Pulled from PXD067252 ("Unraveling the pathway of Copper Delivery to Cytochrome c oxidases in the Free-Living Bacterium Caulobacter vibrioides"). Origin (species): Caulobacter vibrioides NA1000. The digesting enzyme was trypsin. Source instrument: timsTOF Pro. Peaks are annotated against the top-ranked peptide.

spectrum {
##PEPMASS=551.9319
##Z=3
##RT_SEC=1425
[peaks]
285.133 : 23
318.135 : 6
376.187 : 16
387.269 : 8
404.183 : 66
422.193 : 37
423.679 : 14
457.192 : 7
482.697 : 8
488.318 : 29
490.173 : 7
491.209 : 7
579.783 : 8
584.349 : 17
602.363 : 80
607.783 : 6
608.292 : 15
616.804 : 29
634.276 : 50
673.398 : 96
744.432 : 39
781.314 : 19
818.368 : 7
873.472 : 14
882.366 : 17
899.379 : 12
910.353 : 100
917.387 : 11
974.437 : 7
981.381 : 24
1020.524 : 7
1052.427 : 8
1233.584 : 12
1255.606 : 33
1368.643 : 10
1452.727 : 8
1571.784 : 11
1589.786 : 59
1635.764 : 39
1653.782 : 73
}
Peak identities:
ion	m/z
y3 +LVR	387.269
y4 +T	488.318
y5 +N	602.363
y6 +A	673.398
y7 +A	744.432
y8 +E	873.472
y9 +M(+15.99)	1020.524
y11^2+ +PD	616.804
b2 +HF	285.133
b3 +H	422.193
b5 +PD	634.276
b6 +M(+15.99)	781.314
b7 +E	910.353
b8 +A	981.381
b9 +A	1052.427
y5-H2O	584.349
y11-NH3^2+	608.292
y13-CH4SO	1452.727
b3-H2O	404.183
b8-CH4SO	917.387
parent	1653.782
Candidate: HFHPDM(+15.99)EAANTLVR 99%
Mods: oxidation on M6; Precursor error: +0.6 ppm; Matched intensity: 72%; Protein match: Histidine ammonia-lyase (hutH, B8H2S1); Taxon: Caulobacter vibrioides; Observed mass: 1652.774 Da; Residues the ladder does not order: H1-F2, P4-D5, L12-R14